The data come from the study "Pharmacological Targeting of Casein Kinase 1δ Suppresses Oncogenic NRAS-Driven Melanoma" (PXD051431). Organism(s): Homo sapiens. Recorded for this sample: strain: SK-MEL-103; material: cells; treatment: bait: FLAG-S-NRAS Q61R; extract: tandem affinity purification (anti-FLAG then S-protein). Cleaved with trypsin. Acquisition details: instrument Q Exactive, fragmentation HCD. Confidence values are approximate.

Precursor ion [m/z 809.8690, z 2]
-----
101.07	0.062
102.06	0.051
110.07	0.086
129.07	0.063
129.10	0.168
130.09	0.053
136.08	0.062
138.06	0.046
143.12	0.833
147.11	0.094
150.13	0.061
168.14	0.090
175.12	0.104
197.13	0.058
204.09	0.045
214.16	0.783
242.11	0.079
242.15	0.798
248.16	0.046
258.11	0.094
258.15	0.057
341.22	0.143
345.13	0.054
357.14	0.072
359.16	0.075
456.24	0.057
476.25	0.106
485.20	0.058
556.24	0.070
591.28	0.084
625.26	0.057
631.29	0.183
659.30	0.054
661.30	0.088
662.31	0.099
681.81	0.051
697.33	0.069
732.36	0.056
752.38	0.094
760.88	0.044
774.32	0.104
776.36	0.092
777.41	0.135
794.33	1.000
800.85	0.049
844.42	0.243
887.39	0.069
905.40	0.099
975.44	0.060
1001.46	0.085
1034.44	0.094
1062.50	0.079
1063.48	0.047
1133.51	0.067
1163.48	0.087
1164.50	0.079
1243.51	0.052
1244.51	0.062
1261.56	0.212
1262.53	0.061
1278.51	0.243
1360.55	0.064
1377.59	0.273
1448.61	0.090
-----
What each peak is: {"143.12": "a1", "242.15": "b2", "214.16": "a2", "1377.59": "y12", "1278.51": "y11", "129.10": "y1-H2O", "341.22": "b3", "476.25": "y4", "662.31": "y6", "905.40": "y8", "1034.44": "y9", "147.11": "y1", "776.36": "y7", "1448.61": "y13", "1163.48": "y10", "591.28": "y5", "887.39": "y8-H2O", "1360.55": "y12-NH3", "456.24": "b4", "130.09": "y1-NH3", "102.06": "Imm-E", "800.85": "p-H2O(2+)", "248.16": "y2"}
Candidate: [Carbamidomethyl]-LAVDEEENADNNTK (0.85)
PTMs: carbamidomethylation on the N-terminus
Calculated monoisotopic mass: 1617.7118 Da
Precursor mass error: +7.2 ppm
Explained intensity: 51%
Organism: Homo sapiens
Precursor neutral mass: 1617.723 Da